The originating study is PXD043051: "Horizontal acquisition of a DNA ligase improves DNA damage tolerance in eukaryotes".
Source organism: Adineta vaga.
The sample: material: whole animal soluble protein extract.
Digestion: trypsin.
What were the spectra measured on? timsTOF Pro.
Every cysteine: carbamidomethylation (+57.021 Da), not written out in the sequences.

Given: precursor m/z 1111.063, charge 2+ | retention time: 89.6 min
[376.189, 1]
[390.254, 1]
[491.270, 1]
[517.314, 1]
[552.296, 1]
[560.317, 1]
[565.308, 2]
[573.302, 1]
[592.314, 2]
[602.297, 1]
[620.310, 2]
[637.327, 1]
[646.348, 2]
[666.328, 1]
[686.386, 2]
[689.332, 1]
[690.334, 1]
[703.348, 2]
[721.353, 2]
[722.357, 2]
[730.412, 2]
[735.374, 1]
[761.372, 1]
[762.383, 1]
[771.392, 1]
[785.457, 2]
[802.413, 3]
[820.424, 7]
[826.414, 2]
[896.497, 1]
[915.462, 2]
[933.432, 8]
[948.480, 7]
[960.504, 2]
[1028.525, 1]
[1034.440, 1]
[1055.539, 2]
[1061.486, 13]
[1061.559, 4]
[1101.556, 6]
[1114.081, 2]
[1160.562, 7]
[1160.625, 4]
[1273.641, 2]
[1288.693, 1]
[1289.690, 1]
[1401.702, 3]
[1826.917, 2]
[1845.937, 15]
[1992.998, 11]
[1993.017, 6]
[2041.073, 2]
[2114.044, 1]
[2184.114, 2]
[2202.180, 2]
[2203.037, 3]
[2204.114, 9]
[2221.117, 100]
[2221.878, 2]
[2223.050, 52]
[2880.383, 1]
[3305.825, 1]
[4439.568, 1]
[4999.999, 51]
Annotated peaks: [(517.314, "y4"), (646.348, "y5 +E"), (761.372, "y6 +D"), (933.432, "y8 +GD"), (1061.486, "y9 +Q"), (1160.562, "y10 +V"), (1273.641, "y11 +L"), (637.327, "y11^2"), (1401.702, "y12 +Q"), (1845.937, "y16"), (1992.998, "y17 +F"), (376.189, "b3 +IDF"), (620.310, "b5 +PF"), (820.424, "b7 +SI"), (948.480, "b8 +Q"), (1061.559, "b9 +L"), (1160.625, "b10 +V"), (1288.693, "b11 +Q"), (602.297, "b5-18"), (689.332, "b6-18"), (802.413, "b7-18"), (592.314, "a5"), (2221.117, "prec"), (573.302, "internal PFSIQ"), (686.386, "internal PFSIQL"), (1289.690, "b11 M+1")]
Call: IDFPFSIQLVQGDDEQLTR - almost certain
Chemical formula: C99H153N25O33
Calculated mass: 2220.1063 Da
Explained intensity: 53%
Backbone bonds with an ion: 11 of 18